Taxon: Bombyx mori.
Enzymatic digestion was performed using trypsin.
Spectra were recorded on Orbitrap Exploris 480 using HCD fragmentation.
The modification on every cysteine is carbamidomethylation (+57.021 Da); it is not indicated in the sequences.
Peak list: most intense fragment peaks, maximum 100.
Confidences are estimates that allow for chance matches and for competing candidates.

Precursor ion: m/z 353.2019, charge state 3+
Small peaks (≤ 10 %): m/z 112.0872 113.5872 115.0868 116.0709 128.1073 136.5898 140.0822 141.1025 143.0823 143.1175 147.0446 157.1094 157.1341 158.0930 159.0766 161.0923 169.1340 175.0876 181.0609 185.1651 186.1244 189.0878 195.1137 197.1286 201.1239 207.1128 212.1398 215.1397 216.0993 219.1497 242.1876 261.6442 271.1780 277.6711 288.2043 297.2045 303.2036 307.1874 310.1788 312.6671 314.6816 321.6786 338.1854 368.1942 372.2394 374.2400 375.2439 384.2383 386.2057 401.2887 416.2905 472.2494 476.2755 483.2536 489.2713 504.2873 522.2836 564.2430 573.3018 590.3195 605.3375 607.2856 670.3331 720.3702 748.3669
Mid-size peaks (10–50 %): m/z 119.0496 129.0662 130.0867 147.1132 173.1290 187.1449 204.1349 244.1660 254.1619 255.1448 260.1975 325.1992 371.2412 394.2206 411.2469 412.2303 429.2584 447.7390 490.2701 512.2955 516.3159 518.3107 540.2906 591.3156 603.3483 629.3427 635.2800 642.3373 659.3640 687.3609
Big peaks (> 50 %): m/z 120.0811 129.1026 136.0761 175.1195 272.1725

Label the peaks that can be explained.
m/z 175.1195: y1 +R
m/z 272.1725: y2 +P
m/z 136.5898: y2++
m/z 371.2412: y3 +V
m/z 186.1244: y3++
m/z 518.3107: y4 +F
m/z 254.1619: b2 +RP
m/z 325.1992: b3 +A
m/z 412.2303: b4 +S
m/z 540.2906: b5 +Q
m/z 687.3609: b6 +F
m/z 157.1094: y1-H2O
m/z 158.0930: y1-NH3
m/z 255.1448: y2-NH3
m/z 629.3427: y5-NH3
m/z 307.1874: b3-H2O
m/z 394.2206: b4-H2O
m/z 522.2836: b5-H2O
m/z 261.6442: b5-H2O++
m/z 670.3331: b6-NH3
m/z 297.2045: a3
m/z 384.2383: a4
m/z 512.2955: a5
m/z 659.3640: a6
m/z 159.0766: internal AS
m/z 169.1340: internal VP-CO
m/z 197.1286: internal VP
m/z 216.0993: internal SQ
m/z 112.0872: imm R-NH3
m/z 120.0811: imm F

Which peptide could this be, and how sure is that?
{"RPASQFVPR": "confident"}

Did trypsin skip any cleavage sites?
Zero.

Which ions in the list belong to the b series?
b2, b3, b4, b5 and b6.

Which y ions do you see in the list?
y1, y2, y3 and y4.